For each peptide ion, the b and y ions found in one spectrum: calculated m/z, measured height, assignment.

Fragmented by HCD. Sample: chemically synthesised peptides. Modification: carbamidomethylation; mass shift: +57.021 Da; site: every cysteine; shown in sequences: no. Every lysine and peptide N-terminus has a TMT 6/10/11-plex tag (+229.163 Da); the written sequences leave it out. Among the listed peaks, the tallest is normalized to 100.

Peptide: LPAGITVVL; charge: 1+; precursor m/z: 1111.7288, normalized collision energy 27
231.170(1%) [y2]
343.254(77%) [b1]
431.286(1%) [y4]
440.307(4%) [b2]
511.344(21%) [b3]
568.366(18%) [b4]
681.450(59%) [b5]
769.482(76%) [y8]
782.497(45%) [b6]
881.566(94%) [b7]
980.634(100%) [b8]

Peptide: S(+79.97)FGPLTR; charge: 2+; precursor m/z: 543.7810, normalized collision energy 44
175.119(100%) [y1]
276.167(14%) [y2]
389.251(4%) [y3]
397.169(11%) [b1]
486.303(21%) [y4]
543.325(29%) [y5]
601.258(34%) [b3]
690.393(17%) [y6]
811.395(2%) [b5]

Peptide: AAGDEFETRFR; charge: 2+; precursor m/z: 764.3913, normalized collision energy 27
175.119(26%) [y1]
301.207(23%) [b1]
322.187(11%) [y2]
372.244(9%) [b2]
429.266(7%) [b3]
478.288(5%) [y3]
492.749(10%) [y7^2+]
544.293(100%) [b4]
579.336(33%) [y4]
603.801(9%) [b9^2+]
614.291(6%) [y10^2+]
673.335(18%) [b5]
677.335(17%) [b10^2+]
820.404(9%) [b6]
855.447(11%) [y6]
949.446(35%) [b7]
984.490(41%) [y7]
1206.595(5%) [b9]
1227.575(7%) [y10]

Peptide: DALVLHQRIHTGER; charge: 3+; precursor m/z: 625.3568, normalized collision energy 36
175.119(100%) [y1]
304.162(4%) [y2]
345.197(26%) [b1]
361.183(7%) [y3]
416.234(17%) [b2]
434.741(5%) [y7^2+]
439.768(10%) [b6^2+]
462.231(13%) [y4]
498.770(10%) [y8^2+]
503.798(11%) [b7^2+]
529.318(39%) [b3]
581.848(17%) [b8^2+]
623.842(8%) [y10^2+]
628.387(59%) [b4]
638.390(6%) [b9^2+]
673.376(11%) [y11^2+]
706.920(19%) [b10^2+]
712.374(31%) [y6]
729.918(9%) [y12^2+]
741.471(54%) [b5]
757.444(10%) [b11^2+]
765.437(58%) [y13^2+]
785.954(8%) [b12^2+]
850.476(62%) [b13^2+]
868.475(4%) [y7]
878.530(9%) [b6]
1006.588(6%) [b7]

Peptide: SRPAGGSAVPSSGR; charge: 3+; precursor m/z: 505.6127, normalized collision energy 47
175.119(59%) [y1]
232.140(7%) [y2]
237.155(8%) [b2^2+]
252.132(14%) [y5^2+]
317.202(7%) [b1]
319.172(13%) [y3]
406.204(37%) [y4]
409.212(6%) [y9^2+]
421.738(34%) [b7^2+]
457.256(51%) [b8^2+]
473.303(8%) [b2]
503.257(100%) [y5]
506.790(17%) [b9^2+]
602.326(10%) [y6]
673.363(7%) [y7]
760.395(4%) [y8]
817.416(8%) [y9]
842.468(9%) [b7]
874.438(11%) [y10]
913.505(15%) [b8]
945.475(5%) [y11]
1042.528(13%) [y12]

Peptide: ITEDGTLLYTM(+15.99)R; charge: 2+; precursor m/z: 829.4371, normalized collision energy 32
175.119(35%) [y1]
322.154(2%) [y2]
343.254(73%) [b1]
423.202(4%) [y3]
444.302(17%) [b2]
573.345(21%) [b3]
586.265(4%) [y4]
688.371(100%) [b4]
699.349(3%) [y5]
745.393(6%) [b5]
812.433(3%) [y6]
846.441(28%) [b6]
913.481(2%) [y7]
959.525(48%) [b7]
970.503(26%) [y8]
1072.609(46%) [b8]
1085.530(7%) [y9]
1214.572(3%) [y10]
1235.672(21%) [b9]
1315.620(18%) [y11]
1336.720(8%) [b10]

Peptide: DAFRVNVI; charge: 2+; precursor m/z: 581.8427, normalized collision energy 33
132.102(12%) [y1]
231.170(25%) [y2]
345.197(73%) [b1]
360.206(85%) [b4^2+]
409.740(17%) [b5^2+]
416.234(41%) [b2]
466.761(76%) [b6^2+]
516.295(65%) [b7^2+]
563.303(42%) [b3]
600.383(10%) [y5]
747.451(9%) [y6]
818.488(100%) [y7]
932.515(6%) [b6]